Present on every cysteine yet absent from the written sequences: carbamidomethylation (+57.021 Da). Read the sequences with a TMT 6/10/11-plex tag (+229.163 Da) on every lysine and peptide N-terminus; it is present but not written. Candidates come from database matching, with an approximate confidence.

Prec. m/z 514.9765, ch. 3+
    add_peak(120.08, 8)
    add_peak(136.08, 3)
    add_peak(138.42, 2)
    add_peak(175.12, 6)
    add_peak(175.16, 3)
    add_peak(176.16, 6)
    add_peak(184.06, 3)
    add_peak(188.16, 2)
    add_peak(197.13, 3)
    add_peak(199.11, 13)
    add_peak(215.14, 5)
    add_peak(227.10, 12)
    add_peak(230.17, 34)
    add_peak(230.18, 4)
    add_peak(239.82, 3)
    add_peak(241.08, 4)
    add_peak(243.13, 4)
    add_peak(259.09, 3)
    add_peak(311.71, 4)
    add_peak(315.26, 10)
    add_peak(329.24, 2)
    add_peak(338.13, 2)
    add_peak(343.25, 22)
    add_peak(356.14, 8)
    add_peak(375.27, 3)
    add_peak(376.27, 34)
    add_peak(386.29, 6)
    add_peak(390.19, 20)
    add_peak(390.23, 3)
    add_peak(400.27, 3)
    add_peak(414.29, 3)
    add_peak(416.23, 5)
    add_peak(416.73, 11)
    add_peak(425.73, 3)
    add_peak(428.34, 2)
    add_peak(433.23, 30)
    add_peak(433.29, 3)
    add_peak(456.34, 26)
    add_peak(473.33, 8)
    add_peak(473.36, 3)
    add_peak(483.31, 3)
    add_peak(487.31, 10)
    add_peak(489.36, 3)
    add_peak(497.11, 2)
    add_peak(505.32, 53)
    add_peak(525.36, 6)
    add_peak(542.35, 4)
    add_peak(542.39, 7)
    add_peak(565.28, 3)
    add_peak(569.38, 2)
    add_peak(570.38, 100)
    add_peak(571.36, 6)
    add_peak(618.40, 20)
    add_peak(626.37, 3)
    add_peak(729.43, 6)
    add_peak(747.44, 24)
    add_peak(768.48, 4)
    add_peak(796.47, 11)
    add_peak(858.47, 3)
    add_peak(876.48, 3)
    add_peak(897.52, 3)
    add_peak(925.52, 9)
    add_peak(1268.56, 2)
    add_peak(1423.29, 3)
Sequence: ILNPEEIEK (confident, 99%)
Chemical formula: C64[13C]8H121N13[15N]2O21; Error: +0.4 ppm; Intensity explained: 70%; Backbone bonds with an ion: 8 of 8; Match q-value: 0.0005; Protein match: Proteasome subunit alpha type-7 (PSMA7, O14818); Protein positions: 219-227; Neutral mass: 1541.908 Da
Interpreted peaks:
* 199.11 = internal PE-CO
* 215.14 = internal EI-CO
* 227.10 = internal PE
* 230.17 = whole tag
* 241.08 = internal EE-H2O
* 243.13 = internal EI
* 259.09 = internal EE
* 315.26 = a1
* 338.13 = internal PEE-H2O
* 343.25 = b1
* 356.14 = internal PEE
* 376.27 = y1
* 428.34 = a2
* 456.34 = b2
* 487.31 = y2-H2O
* 505.32 = y2
* 542.39 = a3
* 570.38 = b3
* 618.40 = y3
* 729.43 = y4-H2O
* 747.44 = y4
* 768.48 = a5
* 796.47 = b5
* 858.47 = y5-H2O
* 876.48 = y5
* 897.52 = a6
* 925.52 = b6

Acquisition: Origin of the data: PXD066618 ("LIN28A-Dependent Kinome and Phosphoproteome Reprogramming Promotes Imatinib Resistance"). Taxonomy: Homo sapiens. The study compares the proteome and phosphoproteome of the K562 chronic myeloid leukemia cell line with an imatinib-resistant derivative (ImR), cultured with or without imatinib, to find mediators of tyrosine kinase inhibitor resistance. Further TMT plexes compare ImR cells with LIN28A shRNA knockdown against scrambled control, and K562 cells overexpressing LIN28A against empty vector. Each run is a high-pH fraction of one multiplexed TMT-11plex pool, so conditions are mixed within each run. Recorded for this sample: material: cells; medium: IMDM with GlutaMAX and 10% fetal bovine serum; extract: pSer/pThr phosphopeptides (Ti4+-IMAC). The sample was digested using trypsin. Recorded with HCD fragmentation (instrument: Q Exactive Plus).